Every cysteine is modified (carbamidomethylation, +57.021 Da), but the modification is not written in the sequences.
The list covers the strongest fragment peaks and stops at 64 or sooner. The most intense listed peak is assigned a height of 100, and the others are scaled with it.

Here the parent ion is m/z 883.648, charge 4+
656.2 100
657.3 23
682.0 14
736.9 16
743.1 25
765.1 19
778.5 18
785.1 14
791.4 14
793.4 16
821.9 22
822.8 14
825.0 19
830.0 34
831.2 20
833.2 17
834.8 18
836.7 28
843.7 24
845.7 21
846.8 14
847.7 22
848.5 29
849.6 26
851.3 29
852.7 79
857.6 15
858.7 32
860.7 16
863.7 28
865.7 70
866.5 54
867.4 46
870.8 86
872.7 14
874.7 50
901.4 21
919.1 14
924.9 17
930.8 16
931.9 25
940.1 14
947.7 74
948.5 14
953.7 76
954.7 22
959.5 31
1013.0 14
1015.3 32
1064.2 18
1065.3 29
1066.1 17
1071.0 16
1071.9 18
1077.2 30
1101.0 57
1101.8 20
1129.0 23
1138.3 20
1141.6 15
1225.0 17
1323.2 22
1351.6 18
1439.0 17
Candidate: YYYIPRN(+0.98)GEDAEEKEAVVEDDSAGSSPNAAAGR
Match confidence: likely, 65%
What each peak is:
mz,ion
656.2,y7
743.1,y8 +S
830.0,y9 +S
736.9,b12^2
865.7,b14^2 +EK
1015.3,b17^2 +EAV
1129.0,b19^2 +VE
858.7,b22^3 +DDS
1323.2,b23^2 +A
1351.6,b24^2 +G
959.5,b26^3 +SS
1101.0,b31^3
657.3,y7+i
831.2,y9+i

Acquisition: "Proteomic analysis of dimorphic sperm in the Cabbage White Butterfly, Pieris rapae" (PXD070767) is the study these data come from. Organism of origin: Pieris rapae rapae. Conditions of this sample: health: wild-caught adult male. Enzyme: trypsin. Fragmentation was carried out by CID, with Orbitrap Fusion Lumos as the instrument. Fragment tolerance: 0.5 m/z.